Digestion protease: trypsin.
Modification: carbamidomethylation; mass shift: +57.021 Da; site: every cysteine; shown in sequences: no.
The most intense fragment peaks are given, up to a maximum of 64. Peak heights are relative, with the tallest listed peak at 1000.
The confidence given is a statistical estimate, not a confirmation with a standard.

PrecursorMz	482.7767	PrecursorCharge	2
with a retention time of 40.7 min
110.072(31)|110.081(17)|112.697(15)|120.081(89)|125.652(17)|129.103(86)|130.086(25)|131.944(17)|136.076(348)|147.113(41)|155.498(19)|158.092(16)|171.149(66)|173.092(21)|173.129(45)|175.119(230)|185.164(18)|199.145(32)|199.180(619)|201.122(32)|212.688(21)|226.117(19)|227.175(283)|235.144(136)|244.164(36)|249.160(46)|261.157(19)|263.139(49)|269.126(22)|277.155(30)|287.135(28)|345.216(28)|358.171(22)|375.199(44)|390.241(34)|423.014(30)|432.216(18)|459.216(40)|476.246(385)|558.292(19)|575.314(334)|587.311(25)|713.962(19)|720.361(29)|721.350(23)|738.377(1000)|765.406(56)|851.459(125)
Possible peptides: {"LLYVTAER": 0.99}
Elemental formula: C44H73N11O13
Theoretical neutral mass: 963.5389 Da
Matched intensity: 84%
Bonds covered: 6 of 7
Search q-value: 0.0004
Neutral mass: 963.539 Da
Annotation: y1 at 175.12; y3 at 375.20; y4 at 476.25; y5 at 575.31; y6 at 738.38; y7 at 851.46; b2 at 227.18; b3 at 390.24; y1-NH3 at 158.09; y2-NH3 at 287.14; y3-NH3 at 358.17; y4-NH3 at 459.22; y5-NH3 at 558.29; y6-H2O at 720.36; y6-NH3 at 721.35; a2 at 199.18; internal-TA at 173.09; internal-VT-CO at 173.13; internal-VT at 201.12; internal-YV-CO at 235.14; internal-LY-CO at 249.16; internal-YV at 263.14; internal-LY at 277.16; Imm-Y at 136.08